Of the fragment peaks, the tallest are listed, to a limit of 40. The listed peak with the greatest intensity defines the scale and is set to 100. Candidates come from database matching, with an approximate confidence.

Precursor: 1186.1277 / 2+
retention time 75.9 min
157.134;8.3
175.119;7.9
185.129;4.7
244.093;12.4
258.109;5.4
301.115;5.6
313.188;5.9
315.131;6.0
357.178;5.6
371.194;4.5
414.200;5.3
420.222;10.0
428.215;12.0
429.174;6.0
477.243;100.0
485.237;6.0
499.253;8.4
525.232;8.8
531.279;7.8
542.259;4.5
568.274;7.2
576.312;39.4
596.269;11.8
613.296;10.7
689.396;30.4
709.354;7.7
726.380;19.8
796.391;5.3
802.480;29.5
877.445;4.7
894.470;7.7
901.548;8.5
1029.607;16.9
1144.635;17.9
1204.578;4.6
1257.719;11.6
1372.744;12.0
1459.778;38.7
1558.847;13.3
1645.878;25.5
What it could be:
1. ALQDANLSVSDIDQVLLVGGSTR | firm
PTMs: none | Molecular formula: C100H171N29O37 | Theoretical neutral mass: 2370.2391 Da | Matched intensity: 90% | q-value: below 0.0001 | Observed mass: 2370.241 Da | Residues whose order the peaks leave open: A1-L2, G20-T22
Annotation: 175.12 is y(1)+ | 420.22 is y(4)+ | 477.24 is y(5)+ | 576.31 is y(6)+ | 689.40 is y(7)+ | 802.48 is y(8)+ | 901.55 is y(9)+ | 1029.61 is y(10)+ | 1144.64 is y(11)+ | 1257.72 is y(12)+ | 1372.74 is y(13)+ | 1459.78 is y(14)+ | 1558.85 is y(15)+ | 1645.88 is y(16)+ | 185.13 is b(2)+ | 313.19 is b(3)+ | 428.22 is b(4)+ | 499.25 is b(5)+ | 613.30 is b(6)+ | 726.38 is b(7)+ | 596.27 is b(6)-NH3+ | 709.35 is b(7)-NH3+ | 796.39 is b(8)-NH3+ | 894.47 is b(9)-H2O+ | 157.13 is a(2)+ | 244.09 is QD internal | 301.12 is DAN internal | 315.13 is QDA internal | 357.18 is LQD internal | 414.20 is DANL internal | 429.17 is QDAN internal

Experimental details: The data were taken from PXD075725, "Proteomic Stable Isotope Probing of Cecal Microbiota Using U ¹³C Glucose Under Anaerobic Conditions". Digestion: trypsin. Fragmentation: HCD; instrument: Orbitrap Fusion Lumos.